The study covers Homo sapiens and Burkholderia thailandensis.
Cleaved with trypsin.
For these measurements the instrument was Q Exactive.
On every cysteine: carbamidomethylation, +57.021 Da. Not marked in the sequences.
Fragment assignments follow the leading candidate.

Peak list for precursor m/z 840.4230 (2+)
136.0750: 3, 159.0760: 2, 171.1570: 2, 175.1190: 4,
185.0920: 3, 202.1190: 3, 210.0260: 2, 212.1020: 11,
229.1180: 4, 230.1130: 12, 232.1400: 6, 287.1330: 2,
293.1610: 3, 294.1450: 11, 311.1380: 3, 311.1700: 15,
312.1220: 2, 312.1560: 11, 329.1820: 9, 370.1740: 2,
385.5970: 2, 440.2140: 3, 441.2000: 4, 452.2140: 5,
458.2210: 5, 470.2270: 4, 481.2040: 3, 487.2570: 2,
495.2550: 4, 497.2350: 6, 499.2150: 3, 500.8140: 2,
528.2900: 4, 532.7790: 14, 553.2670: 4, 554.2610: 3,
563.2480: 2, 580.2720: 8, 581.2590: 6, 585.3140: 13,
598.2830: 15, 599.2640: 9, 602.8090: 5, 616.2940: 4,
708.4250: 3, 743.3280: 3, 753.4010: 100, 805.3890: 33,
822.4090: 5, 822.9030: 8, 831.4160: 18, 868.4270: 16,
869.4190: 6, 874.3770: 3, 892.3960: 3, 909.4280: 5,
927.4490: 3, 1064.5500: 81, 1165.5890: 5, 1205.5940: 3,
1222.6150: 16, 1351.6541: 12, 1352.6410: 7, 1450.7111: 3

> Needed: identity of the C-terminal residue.
Arginine, i.e. R.

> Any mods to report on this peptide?
No, there is none to report.

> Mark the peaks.
175.1190: y1 +R; 232.1400: y2 +G; 528.2900: y5 +PAQ; 585.3140: y6 +G; 753.4010: y8 +PA; 868.4270: y9 +D; 1064.5500: y11 +PV; 532.7790: y11^2; 1165.5890: y12 +T; 1222.6150: y13 +G; 1351.6541: y14 +E; 1450.7111: y15 +V; 230.1130: b2 +QT; 329.1820: b3 +V; 458.2210: b4 +E; 616.2940: b6 +GT; 927.4490: b9 +PVD; 1205.5940: y13-17; 602.8090: y13-18^2; 212.1020: b2-18; 311.1700: b3-18; 312.1560: b3-17; 440.2140: b4-18; 441.2000: b4-17; 497.2350: b5-18; 598.2830: b6-18; 599.2640: b6-17; 909.4280: b9-18; 202.1190: a2; 831.4160: precursor-18^2; 159.0760: int. GT; 229.1180: int. VE

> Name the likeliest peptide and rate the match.
QTVEGTPVDPAGPAQGR
How sure: 99%

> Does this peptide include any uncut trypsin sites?
Missed cleavages: none.